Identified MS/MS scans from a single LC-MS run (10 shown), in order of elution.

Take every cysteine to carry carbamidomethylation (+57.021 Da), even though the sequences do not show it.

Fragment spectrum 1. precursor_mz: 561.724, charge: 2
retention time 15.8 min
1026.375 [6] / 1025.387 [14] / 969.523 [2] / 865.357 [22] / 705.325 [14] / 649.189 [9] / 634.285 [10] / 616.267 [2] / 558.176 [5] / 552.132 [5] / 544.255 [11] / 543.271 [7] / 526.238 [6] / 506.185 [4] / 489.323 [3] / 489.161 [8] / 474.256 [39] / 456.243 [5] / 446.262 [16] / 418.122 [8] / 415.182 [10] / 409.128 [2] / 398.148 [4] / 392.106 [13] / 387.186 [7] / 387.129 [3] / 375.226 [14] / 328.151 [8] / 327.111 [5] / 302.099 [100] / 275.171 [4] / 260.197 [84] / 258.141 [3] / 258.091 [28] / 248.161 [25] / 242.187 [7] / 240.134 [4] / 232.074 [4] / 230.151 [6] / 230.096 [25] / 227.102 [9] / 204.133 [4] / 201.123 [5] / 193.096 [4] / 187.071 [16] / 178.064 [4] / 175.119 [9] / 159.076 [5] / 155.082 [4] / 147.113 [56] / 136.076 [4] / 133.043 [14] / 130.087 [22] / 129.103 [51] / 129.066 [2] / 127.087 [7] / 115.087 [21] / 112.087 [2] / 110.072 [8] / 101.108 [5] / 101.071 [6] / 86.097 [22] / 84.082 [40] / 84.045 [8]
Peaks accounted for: {"y1": 147.113, "y2": 248.161, "y4": 474.256, "y5": 634.285, "y6": 705.325, "y7": 865.357, "y8": 1025.387, "b2": 258.091, "b3": 418.122, "b4": 489.161, "b5": 649.189, "y1-H2O": 129.103, "y1-NH3": 130.087, "y2-H2O": 230.151, "y4-H2O": 456.243, "a2": 230.096, "internal-PET": 328.151, "internal-CCA": 392.106, "imm(E-H2O)": 84.045, "imm(K-NH3)": 84.082, "imm(K)": 101.108, "imm(C(cam))": 133.043}
Candidates, best first:
1. PCCACPETK (firm)
Modifications: only the fixed ones
Order not shown by the fragments: P6-E7

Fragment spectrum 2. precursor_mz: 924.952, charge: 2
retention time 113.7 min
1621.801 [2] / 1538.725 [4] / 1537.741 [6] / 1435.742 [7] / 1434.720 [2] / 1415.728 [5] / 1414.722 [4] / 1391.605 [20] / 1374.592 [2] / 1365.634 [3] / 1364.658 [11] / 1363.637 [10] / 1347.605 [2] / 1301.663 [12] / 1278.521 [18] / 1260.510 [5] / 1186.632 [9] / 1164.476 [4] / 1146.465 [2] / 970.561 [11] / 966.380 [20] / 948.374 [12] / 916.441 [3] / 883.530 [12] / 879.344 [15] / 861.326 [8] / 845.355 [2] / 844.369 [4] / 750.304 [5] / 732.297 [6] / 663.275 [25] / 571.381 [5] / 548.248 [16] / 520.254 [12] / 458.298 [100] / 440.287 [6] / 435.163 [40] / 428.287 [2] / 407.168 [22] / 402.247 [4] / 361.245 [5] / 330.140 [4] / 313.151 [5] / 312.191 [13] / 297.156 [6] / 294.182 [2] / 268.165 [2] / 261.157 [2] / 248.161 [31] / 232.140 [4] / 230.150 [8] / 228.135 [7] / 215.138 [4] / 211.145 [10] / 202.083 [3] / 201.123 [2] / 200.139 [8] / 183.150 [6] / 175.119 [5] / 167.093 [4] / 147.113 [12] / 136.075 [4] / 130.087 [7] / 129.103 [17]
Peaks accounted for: {"y1": 147.113, "y2": 248.161, "y3": 361.245, "y4": 458.298, "y5": 571.381, "y8": 883.530, "y9": 970.561, "y11": 1186.632, "y12": 1301.663, "b4": 435.163, "b5": 548.248, "b6": 663.275, "b7": 750.304, "b8": 879.344, "b9": 966.380, "b11": 1164.476, "b12": 1278.521, "b13": 1391.605, "y1-H2O": 129.103, "y1-NH3": 130.087, "y2-H2O": 230.150, "y4-H2O": 440.287, "b7-H2O": 732.297, "b8-H2O": 861.326, "b9-H2O": 948.374, "b11-H2O": 1146.465, "b12-H2O": 1260.510, "b13-NH3": 1374.592, "a4": 407.168, "a5": 520.254, "precursor-NH3 2+": 916.441, "internal-IP-CO": 183.150, "internal-NI-CO": 200.139, "internal-IP": 211.145, "internal-LT": 215.138, "internal-NI": 228.135, "internal-PLT-H2O": 294.182, "internal-PLT": 312.191, "internal-PTN": 313.151}
Candidates, best first:
1. (-17.03)-QEGHLDSESPTNIPLTK (firm)
Modifications: cyclisation to pyroglutamate on the N-terminus
Order not shown by the fragments: Q1-H4, P10-T11

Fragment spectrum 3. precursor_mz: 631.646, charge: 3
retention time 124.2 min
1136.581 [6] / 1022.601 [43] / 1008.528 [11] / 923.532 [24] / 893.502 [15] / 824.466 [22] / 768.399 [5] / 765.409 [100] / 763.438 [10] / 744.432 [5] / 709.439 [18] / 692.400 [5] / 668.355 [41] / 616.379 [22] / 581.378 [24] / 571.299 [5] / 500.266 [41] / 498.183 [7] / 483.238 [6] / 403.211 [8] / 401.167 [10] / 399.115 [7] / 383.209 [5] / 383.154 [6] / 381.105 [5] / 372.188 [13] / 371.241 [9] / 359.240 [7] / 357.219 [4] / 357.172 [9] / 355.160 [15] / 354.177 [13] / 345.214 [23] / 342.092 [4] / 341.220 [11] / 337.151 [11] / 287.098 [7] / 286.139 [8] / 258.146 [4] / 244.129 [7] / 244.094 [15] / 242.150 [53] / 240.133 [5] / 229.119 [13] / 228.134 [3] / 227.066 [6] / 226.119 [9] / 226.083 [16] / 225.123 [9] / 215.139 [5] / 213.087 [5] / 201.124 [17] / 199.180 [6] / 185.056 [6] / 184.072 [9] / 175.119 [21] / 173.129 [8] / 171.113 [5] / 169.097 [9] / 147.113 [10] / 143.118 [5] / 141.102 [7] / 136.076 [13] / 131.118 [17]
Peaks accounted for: {"y1": 175.119, "y3": 403.211, "y4": 500.266, "y5": 571.299, "y6": 668.355, "y7": 765.409, "y7 2+": 383.209, "y8": 893.502, "y9": 1008.528, "y10": 1136.581, "y4-NH3": 483.238, "internal-GLD": 286.139, "internal-QDK": 372.188}
Candidates, best first:
1. (+43.01)-SNNGLDIQDKPPAPPMR (good)
Modifications: carbamylation on the N-terminus
Order not shown by the fragments: S1-I7, P15-M16

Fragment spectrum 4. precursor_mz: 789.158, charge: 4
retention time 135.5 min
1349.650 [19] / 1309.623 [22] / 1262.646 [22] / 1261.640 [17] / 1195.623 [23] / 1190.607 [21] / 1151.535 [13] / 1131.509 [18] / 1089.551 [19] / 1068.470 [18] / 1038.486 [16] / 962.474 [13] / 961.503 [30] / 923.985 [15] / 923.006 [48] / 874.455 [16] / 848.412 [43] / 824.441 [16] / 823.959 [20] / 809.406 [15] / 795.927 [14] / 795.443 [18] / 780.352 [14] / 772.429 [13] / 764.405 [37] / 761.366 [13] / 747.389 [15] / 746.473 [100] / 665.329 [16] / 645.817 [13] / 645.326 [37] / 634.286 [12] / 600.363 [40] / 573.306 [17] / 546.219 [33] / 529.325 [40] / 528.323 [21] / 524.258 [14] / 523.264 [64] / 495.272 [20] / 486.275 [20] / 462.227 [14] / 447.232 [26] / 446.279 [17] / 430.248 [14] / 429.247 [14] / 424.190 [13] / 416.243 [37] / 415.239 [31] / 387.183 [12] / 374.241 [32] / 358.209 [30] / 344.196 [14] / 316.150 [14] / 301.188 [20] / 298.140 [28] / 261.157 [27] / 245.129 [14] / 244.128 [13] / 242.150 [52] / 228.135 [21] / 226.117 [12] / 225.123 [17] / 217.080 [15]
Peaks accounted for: {"y3": 301.188, "y4": 358.209, "y5": 486.275, "y6": 573.306, "y17 2+": 795.443, "y18 2+": 823.959, "y20 2+": 923.006, "y25 2+": 1195.623, "b2": 242.150, "b7": 665.329, "b8": 764.405, "b11 2+": 524.258, "b13": 1309.623, "b2-NH3": 225.123, "b8-NH3": 747.389, "internal-GPA": 226.117, "internal-GLG": 228.135, "internal-PEGFD": 546.219}
Candidates, best first:
1. LQGAASHVPEGFDPTGPAGLGRPTPGLSQGPGK (good)
Modifications: none
Order not shown by the fragments: L1-Q2, G3-H7, P9-G11, F12-D13, P14-T15, P17-L27, P31-K33

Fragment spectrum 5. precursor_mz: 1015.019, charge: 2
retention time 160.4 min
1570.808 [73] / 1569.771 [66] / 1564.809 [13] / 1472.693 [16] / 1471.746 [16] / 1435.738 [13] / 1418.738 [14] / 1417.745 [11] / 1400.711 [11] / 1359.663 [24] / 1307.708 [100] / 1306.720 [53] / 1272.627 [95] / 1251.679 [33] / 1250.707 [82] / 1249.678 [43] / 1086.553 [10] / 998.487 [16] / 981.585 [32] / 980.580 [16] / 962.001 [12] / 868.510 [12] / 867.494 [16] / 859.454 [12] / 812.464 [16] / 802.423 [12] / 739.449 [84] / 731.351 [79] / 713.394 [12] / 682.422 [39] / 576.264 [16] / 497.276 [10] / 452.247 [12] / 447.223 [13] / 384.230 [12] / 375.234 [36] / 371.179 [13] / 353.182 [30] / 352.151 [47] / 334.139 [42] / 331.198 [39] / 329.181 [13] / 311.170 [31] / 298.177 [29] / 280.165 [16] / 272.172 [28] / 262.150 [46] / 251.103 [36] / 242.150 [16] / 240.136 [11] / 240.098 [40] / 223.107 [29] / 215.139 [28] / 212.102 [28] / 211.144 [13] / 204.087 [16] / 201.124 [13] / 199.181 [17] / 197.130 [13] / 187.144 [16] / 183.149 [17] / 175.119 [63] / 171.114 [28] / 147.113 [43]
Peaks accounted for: {"y1": 175.119, "y2": 262.150, "y3": 375.234, "y6": 682.422, "y7": 739.449, "y8": 867.494, "y9": 980.580, "y12": 1249.678, "y13": 1306.720, "y14": 1435.738, "y15": 1564.809, "b2": 251.103, "b3": 352.151, "y14-H2O": 1417.745, "y14-NH3": 1418.738, "b3-H2O": 334.139, "b4-H2O": 447.223, "b5-H2O": 576.264, "a2": 223.107, "internal-GPG": 212.102}
Candidates, best first:
1. SYTLEQ(+0.98)GPGDLQGPPIISR (firm)
Modifications: deamidation on Q6
Order not shown by the fragments: S1-Y2, P8-D10, P14-I16

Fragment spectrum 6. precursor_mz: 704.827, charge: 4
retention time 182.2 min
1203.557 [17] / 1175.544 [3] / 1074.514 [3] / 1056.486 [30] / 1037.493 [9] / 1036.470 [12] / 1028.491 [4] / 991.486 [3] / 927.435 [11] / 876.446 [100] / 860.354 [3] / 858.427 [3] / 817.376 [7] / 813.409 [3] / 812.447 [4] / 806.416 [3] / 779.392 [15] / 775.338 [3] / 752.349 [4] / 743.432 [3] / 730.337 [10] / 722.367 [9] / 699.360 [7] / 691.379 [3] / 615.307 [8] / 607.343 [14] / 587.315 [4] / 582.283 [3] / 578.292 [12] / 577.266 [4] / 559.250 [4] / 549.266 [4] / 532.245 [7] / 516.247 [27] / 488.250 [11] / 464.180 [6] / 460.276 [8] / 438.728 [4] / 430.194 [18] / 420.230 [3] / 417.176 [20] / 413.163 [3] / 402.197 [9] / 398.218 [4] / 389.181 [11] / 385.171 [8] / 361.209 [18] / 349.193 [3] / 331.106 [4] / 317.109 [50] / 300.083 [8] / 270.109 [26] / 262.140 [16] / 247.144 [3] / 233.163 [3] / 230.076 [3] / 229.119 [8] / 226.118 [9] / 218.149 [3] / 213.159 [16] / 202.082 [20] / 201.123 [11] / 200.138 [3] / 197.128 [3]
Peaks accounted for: {"y2": 262.140, "y3": 361.209, "y4": 460.276, "y5": 607.343, "y6": 722.367, "y7": 779.392, "y8": 876.446, "y8 2+": 438.728, "y9": 1036.470, "b2": 202.082, "b3": 317.109, "b4": 430.194, "b5": 577.266, "b13 2+": 752.349, "y8-H2O": 858.427, "b3-NH3": 300.083, "b4-NH3": 413.163, "b5-H2O": 559.250, "a4": 402.197, "a5": 549.266, "internal-PV": 197.128, "internal-DL-CO": 201.123, "internal-DL": 229.119, "internal-ND": 230.076, "internal-FV": 247.144, "internal-PGD": 270.109, "internal-PGDF": 417.176, "internal-PGDFV": 516.247, "internal-PVHHLD": 699.360}
Candidates, best first:
1. SNDLFPVHHLDNNEFCPGDFVVDK via the M+1 peak (good)
Modifications: only the fixed ones
Order not shown by the fragments: S1-N2, P6-N13, E14-F15, D23-K24

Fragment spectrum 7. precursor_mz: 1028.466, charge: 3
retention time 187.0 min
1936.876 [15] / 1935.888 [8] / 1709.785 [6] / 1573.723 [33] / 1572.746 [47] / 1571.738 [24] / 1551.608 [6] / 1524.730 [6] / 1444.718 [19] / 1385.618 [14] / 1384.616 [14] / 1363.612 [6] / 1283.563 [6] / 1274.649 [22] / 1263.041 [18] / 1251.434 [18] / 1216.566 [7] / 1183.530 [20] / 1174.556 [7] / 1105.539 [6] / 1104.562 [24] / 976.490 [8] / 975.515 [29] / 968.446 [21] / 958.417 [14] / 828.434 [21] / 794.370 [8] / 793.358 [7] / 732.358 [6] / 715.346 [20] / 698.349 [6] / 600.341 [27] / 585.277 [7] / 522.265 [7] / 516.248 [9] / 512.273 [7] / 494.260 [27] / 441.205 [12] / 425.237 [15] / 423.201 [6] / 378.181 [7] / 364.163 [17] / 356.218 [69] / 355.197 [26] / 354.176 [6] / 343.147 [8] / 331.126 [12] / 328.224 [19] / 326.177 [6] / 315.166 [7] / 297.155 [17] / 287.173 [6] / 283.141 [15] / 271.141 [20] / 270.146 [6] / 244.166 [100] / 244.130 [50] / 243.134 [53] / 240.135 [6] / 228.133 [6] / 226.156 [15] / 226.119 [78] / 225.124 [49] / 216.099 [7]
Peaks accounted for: {"y2": 244.166, "y5": 600.341, "y7": 828.434, "y8": 975.515, "y9": 1104.562, "y11": 1274.649, "y21 2+": 1263.041, "y24 2+": 1384.616, "b3": 244.130, "b4": 315.166, "y2-H2O": 226.156, "y3-H2O": 355.197, "y6-NH3": 698.349, "b3-H2O": 226.119, "b4-H2O": 297.155, "b5-H2O": 354.176, "b6-H2O": 441.205, "a4": 287.173, "internal-AGS": 216.099, "internal-VAG": 228.133}
Candidates, best first:
1. GSVAGSVGCCSERQEEDGLEFLDNLEPK via the M+1 peak (good)
Modifications: only the fixed ones
Order not shown by the fragments: G1-V3, G5-V7, G8-D17, G18-L19, L22-D23, N24-E26, P27-K28

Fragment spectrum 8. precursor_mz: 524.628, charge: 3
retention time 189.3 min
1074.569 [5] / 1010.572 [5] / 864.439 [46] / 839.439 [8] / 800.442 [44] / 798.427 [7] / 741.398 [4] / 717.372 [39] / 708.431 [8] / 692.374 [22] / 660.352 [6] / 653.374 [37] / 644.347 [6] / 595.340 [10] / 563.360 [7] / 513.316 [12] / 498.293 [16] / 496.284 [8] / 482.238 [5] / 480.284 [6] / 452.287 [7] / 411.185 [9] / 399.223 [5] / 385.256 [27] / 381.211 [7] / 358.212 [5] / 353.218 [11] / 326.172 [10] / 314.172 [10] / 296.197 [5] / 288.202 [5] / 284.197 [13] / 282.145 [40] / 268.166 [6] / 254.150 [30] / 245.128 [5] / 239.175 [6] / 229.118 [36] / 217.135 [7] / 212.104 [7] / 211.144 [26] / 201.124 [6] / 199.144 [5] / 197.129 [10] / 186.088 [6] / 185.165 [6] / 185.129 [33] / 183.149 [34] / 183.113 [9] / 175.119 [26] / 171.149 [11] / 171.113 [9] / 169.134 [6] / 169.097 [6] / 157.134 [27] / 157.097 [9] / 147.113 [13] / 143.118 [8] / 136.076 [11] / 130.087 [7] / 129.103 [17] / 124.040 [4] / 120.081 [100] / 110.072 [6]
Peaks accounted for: {"y1": 175.119, "y2": 288.202, "y3": 385.256, "y4": 513.316, "y5": 660.352, "y6": 717.372, "y7": 864.439, "y9": 1074.569, "b2": 185.129, "b3": 284.197, "b5": 498.293, "b6": 595.340, "b7": 708.431, "y4-NH3": 496.284, "y6-CH4SO": 653.374, "y7-CH4SO": 800.442, "y9-CH4SO": 1010.572, "b5-H2O": 480.284, "a2": 157.134, "internal-AV-CO": 143.118, "internal-AV": 171.113, "internal-VV-CO": 171.149, "internal-PL-CO": 183.149, "internal-VV": 199.144, "internal-PL": 211.144, "internal-VVD": 314.172, "internal-DPL": 326.172, "internal-PLF": 358.212, "imm(F)": 120.081}
Candidates, best first:
1. LAVVDPLFGM(+15.99)QPIR (firm)
Modifications: oxidation on M10
Order not shown by the fragments: L1-A2, V4-D5

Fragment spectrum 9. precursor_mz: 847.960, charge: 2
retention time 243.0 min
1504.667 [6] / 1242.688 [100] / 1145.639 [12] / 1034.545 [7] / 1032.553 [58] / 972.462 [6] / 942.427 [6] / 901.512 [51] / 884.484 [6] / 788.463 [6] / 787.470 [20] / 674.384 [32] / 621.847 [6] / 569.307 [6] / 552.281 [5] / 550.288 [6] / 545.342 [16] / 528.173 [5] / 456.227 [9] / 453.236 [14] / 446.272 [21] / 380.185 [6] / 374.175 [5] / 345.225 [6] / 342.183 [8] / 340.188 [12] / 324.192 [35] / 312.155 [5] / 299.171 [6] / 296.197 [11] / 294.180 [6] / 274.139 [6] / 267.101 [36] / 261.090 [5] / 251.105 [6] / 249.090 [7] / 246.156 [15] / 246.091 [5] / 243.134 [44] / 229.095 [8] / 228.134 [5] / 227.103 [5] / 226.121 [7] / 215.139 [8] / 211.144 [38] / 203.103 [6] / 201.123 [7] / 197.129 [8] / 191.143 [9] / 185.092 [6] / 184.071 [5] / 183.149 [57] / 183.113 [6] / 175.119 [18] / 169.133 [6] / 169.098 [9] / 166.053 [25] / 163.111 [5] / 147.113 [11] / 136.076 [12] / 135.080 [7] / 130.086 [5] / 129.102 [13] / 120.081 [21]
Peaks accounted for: {"y1": 175.119, "y2": 246.156, "y3": 345.225, "y4": 446.272, "y5": 545.342, "y6": 674.384, "y7": 787.470, "y8": 901.512, "y9": 1032.553, "y10": 1145.639, "y11": 1242.688, "y11 2+": 621.847, "b3": 324.192, "b4": 453.236, "b5": 550.288, "y8-NH3": 884.484, "a2": 183.113, "a3": 296.197, "internal-PL-CO": 183.149, "internal-VT": 201.123, "internal-PL": 211.144, "internal-LE-CO": 215.139, "internal-EP": 227.103, "internal-NL": 228.134, "internal-LE": 243.134, "internal-MN": 246.091, "internal-LEP": 340.188, "internal-PLM": 342.183, "internal-PLMN": 456.227}
Candidates, best first:
1. (-17.03)-QVLEPLMNLEVTVAR (firm)
Modifications: cyclisation to pyroglutamate on the N-terminus
Order not shown by the fragments: Q1-L3

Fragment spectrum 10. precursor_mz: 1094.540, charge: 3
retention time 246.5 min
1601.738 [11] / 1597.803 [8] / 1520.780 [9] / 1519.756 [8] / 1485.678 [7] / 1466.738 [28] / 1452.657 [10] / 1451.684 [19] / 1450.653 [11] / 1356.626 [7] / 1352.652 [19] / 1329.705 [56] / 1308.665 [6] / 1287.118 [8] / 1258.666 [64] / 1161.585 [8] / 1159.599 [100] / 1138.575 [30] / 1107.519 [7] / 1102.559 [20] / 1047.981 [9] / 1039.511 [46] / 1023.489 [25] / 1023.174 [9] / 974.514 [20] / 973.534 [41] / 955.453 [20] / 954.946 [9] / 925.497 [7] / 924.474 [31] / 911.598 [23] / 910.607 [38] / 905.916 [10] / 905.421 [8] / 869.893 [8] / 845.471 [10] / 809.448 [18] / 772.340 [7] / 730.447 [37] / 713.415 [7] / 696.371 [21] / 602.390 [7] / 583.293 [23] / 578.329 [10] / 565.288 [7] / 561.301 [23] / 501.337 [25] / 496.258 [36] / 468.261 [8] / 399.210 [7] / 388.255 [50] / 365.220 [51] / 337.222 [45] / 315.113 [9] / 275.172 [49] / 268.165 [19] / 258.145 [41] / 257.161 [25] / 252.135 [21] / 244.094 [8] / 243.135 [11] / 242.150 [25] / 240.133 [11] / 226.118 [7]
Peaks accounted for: {"y2": 275.172, "y3": 388.255, "y4": 501.337, "y5": 602.390, "y6": 730.447, "y7": 845.471, "y9": 973.534, "y11": 1159.599, "y12": 1258.666, "y13": 1329.705, "y15": 1597.803, "y29 3+": 1023.174, "b6": 578.329, "y2-H2O": 257.161, "y2-NH3": 258.145, "y6-NH3": 713.415, "b6-NH3": 561.301, "internal-LQ": 242.150, "internal-DQ": 244.094, "internal-PPG": 252.135, "internal-PGI": 268.165, "internal-PPGI": 365.220, "internal-PPGIM": 496.258, "internal-PPGIMS": 583.293}
Candidates, best first:
1. VNPPGIMSILDDVCATMHAVGEGADQTLLQK via the M+1 peak (good)
Modifications: only the fixed ones
Order not shown by the fragments: V1-N2, P3-I6, M7-T16, M17-H18, G21-E22, G23-A24, Q30-K31

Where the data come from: Organism of origin: Homo sapiens. Recorded for this sample: material: cell line; strain: OVCAR3. Cleaved with trypsin. Fragment ions were generated by HCD.